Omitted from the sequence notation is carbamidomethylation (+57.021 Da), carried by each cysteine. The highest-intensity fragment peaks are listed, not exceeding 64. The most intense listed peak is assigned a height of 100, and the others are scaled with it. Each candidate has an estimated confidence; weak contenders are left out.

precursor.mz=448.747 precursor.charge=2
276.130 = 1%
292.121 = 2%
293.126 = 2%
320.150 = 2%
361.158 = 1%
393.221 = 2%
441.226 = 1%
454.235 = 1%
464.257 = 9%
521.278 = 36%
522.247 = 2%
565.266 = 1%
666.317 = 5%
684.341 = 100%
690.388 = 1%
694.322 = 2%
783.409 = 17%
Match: IVYGAFAR (very strong)
Molecular formula: C43H65N11O10 | Theoretical neutral mass: 895.4916 Da | Matched intensity: 89% | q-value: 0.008 | Precursor neutral mass: 895.479 Da
Peak annotations:
y3 393.221
y4 464.257
y5 521.278
y6 684.341
y7 783.409
int. GAF 276.130

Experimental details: Digestion: trypsin.